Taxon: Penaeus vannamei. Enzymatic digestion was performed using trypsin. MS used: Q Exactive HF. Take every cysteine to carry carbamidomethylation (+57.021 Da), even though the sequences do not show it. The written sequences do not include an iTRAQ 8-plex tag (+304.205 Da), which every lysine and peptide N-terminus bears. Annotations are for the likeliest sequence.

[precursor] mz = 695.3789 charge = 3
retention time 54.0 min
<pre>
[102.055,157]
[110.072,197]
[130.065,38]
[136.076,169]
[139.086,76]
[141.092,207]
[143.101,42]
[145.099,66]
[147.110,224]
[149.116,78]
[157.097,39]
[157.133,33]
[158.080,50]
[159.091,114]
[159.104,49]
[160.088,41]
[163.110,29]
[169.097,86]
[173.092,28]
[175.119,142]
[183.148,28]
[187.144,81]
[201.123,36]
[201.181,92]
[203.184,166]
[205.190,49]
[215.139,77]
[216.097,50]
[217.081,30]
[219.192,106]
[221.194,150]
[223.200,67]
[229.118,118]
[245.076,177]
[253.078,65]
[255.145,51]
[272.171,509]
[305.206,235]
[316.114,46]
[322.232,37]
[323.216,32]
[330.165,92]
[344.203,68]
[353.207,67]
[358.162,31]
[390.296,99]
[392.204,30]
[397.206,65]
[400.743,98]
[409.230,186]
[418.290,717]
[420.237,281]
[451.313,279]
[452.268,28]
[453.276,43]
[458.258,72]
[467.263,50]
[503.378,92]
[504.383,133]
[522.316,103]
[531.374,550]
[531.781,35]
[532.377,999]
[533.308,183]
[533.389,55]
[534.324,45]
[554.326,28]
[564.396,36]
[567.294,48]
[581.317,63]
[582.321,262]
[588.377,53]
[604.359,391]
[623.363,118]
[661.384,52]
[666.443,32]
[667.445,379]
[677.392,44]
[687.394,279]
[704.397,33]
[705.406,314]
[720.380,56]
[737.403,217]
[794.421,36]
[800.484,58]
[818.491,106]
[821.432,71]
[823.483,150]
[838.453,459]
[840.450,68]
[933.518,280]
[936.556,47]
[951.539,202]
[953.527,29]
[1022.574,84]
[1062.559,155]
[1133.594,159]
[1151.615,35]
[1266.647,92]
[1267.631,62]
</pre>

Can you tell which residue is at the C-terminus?
R, that is, arginine.

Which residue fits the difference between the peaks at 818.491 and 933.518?
The match is aspartate (D): gap 115.027, residue mass 115.027.

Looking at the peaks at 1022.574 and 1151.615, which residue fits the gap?
The gap equals 129.041 and corresponds to glutamate (E), which has a residue mass of 129.043.

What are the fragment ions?
- 175.119: y1
- 272.171: y2
- 409.230: y3
- 522.316: y4
- 623.363: y5
- 737.403: y6
- 838.453: y7
- 951.539: y8
- 1022.574: y9
- 1151.615: y10
- 1266.647: y11
- 420.237: b1
- 604.359: b3
- 705.406: b4
- 818.491: b5
- 933.518: b6
- 1062.559: b7
- 1133.594: b8
- 255.145: y2-NH3
- 392.204: y3-NH3
- 720.380: y6-NH3
- 821.432: y7-NH3
- 467.263: y8-H2O²⁺
- 687.394: b4-H2O
- 800.484: b5-H2O
- 316.114: DEA internal
- 330.165: TID internal
- 358.162: IDE internal
- 102.055: Imm-E
- 110.072: Imm-H

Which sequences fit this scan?
DLATIDEALTNTLHPR
Est. probability: 0.99
Also possible: none

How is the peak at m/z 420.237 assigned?
Identity of m/z 420.237: b1 - the first residue (D), charge 1+.